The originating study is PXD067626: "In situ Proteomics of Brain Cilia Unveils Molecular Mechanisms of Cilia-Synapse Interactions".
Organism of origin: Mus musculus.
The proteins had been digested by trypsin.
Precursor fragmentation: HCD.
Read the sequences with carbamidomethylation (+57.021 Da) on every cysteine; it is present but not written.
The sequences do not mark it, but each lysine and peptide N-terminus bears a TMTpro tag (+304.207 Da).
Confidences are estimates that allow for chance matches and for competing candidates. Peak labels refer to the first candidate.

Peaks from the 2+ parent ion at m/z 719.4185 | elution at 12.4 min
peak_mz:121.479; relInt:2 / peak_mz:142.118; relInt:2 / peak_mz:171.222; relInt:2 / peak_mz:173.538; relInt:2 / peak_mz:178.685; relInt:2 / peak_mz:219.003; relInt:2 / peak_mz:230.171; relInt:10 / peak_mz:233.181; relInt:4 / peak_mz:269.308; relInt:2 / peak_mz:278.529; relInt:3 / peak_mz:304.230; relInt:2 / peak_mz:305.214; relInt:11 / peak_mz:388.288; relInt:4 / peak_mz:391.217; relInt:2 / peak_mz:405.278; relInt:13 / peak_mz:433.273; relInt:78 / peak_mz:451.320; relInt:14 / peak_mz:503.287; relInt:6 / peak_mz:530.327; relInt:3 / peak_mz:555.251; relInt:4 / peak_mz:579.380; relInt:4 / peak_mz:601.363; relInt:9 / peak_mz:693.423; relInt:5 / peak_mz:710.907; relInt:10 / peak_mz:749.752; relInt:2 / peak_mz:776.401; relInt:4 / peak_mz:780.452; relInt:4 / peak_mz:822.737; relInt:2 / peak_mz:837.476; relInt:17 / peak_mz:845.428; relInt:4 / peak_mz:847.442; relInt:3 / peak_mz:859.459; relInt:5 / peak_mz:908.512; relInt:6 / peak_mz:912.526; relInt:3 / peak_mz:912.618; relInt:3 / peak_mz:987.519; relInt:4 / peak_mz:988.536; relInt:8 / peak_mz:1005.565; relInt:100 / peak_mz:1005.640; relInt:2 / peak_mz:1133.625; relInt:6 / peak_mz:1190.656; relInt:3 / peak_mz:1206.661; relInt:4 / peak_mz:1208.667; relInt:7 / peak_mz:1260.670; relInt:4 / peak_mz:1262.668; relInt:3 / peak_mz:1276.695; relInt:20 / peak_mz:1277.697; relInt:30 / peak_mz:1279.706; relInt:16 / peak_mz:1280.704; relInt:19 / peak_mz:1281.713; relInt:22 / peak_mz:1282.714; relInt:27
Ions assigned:
  305.21 tag ion
  405.28 a1
  433.27 b1
  451.32 y1
  503.29 y7^2
  530.33 b2
  555.25 int. PAGSNQ
  579.38 y2
  601.36 b3
  693.42 y3
  710.91 precursor-NH3^2
  780.45 y4
  837.48 y5
  859.46 b6
  908.51 y6
  987.52 b7
  988.54 y7-NH3
  1005.57 y7
Hits:
#1 QPAGSNQK, 99%
PTMs: only the fixed ones; Formula: C49[13C]14H106N14[15N]4O19; Precursor error: -0.6 ppm; Bond coverage: 7 of 7; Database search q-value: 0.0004; Species: Mus musculus; Precursor neutral mass: 1436.822 Da; Order not fixed by the main ion series: none